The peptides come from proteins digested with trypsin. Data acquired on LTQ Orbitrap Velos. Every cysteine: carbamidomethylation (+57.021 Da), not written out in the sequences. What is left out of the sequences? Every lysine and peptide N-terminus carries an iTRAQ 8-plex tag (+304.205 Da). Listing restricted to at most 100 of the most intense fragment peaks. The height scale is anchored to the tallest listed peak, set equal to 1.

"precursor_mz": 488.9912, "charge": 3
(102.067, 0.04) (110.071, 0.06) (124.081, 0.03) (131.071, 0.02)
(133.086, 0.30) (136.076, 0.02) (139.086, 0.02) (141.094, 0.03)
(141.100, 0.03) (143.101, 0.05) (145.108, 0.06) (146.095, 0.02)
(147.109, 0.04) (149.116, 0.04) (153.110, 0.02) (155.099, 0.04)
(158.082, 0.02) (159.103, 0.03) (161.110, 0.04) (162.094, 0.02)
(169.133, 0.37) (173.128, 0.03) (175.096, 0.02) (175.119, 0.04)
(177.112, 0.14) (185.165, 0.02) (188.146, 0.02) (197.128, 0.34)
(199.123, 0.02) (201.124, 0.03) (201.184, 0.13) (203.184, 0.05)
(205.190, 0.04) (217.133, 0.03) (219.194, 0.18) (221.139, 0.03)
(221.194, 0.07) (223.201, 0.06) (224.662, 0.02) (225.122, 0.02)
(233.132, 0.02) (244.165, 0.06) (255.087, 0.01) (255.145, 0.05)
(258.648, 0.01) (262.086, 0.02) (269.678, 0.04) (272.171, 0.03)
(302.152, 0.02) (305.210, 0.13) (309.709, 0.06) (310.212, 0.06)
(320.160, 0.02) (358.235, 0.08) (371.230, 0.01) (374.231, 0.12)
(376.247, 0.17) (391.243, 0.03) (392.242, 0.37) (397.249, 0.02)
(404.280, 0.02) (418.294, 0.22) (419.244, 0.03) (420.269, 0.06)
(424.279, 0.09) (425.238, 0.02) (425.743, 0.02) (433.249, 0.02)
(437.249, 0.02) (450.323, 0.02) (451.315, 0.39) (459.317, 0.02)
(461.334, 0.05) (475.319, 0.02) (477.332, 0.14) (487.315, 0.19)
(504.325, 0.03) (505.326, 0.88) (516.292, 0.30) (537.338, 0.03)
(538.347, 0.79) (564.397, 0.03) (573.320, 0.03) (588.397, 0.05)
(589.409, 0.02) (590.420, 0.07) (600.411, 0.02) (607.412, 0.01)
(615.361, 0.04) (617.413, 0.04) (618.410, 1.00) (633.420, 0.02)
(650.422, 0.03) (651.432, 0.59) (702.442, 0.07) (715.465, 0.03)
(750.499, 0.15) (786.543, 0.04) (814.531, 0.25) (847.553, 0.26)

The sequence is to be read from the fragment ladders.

The precursor appears at m/z 488.9912 with charge 3+; its neutral mass is 1463.952 Da.

y ions: C-terminus first, starting mass water plus a proton (19.018):
y1 451.315: +432.297 = K(+304.21)
y2 538.347: +87.032 = S
y3 651.432: +113.085 = L/I
y4 750.499: +99.067 = V
y5 847.553: +97.054 = P
Difference between MH+ and the last y ion: 617.41 = an unassigned stretch

b series, N-terminal end first, starting from the mass of a proton (1.007):
b1 392.242: +391.235 = S with the terminal +304.21
b2 505.326: +113.084 = L/I
b3 618.410: +113.084 = L/I
b4 715.465: +97.055 = P
b5 814.531: +99.066 = V
Delta mass, final b ion to full peptide (MH+ minus water): 632.42 = an unassigned stretch

The peptide that matches is SIIPVISK, with a calculated mass of 1463.954 Da. The steps do not tell L from I, so the letters chosen there are not shown by the ladders.

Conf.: firm, 99%
Labelled peaks: 618.410: b3, 505.326: b2, 538.347: y2, 651.432: y3, 451.315: y1, 169.133: int. PV-CO, 392.242: b1, 197.128: int. PV, 847.553: y5, 814.531: b5, 487.315: b2-H2O, 750.499: y4, 477.332: a2, 305.210: intact tag, 424.279: y5^2, 590.420: a3, 310.212: int. IPV, 269.678: y2^2, 201.124: int. IS, 173.128: int. IS-CO, 715.465: b4, 633.420: y3-H2O